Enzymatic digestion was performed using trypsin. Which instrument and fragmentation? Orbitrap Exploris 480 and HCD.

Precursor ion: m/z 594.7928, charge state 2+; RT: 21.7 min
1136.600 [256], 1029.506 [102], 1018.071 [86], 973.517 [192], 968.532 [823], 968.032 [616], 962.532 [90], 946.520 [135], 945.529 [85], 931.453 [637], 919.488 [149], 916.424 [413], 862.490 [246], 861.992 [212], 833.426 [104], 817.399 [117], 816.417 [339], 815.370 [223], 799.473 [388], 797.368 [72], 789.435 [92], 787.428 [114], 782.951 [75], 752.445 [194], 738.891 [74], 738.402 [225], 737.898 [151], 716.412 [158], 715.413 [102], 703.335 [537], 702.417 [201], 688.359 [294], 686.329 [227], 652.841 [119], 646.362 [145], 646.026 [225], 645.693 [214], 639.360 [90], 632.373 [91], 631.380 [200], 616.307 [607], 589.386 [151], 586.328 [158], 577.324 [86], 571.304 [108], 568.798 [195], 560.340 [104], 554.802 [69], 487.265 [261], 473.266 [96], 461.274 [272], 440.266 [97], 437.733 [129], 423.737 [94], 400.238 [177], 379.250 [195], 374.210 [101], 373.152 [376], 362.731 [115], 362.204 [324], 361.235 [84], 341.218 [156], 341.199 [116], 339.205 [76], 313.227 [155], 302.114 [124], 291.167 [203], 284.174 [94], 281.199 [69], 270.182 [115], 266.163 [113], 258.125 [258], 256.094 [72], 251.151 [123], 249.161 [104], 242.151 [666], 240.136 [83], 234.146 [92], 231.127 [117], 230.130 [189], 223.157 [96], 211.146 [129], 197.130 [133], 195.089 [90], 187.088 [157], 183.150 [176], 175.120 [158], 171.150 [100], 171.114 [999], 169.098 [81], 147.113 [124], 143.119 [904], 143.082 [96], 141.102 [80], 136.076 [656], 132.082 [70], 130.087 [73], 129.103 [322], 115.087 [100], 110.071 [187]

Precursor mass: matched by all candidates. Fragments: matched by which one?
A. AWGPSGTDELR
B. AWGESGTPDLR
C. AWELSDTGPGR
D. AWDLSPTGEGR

(D)

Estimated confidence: almost certain
Identified fragments: {"y1": 175.12, "a2": 230.13, "b2": 258.13, "b3": 373.15, "y6": 616.31, "y7": 703.34, "y8": 816.42, "y9": 931.45}
Likely co-fragmented peptide: VAAVVPDSAHRPIVYPAAVVAGSK (4+, m/z 594.34): y1 147.11, b2 171.11, y2 234.15, b3 242.15, y3 291.17, b4 341.22, y4 362.20, y5 461.27, y6 560.34, y7 631.38, y8 702.42, y9 799.47, y10 962.53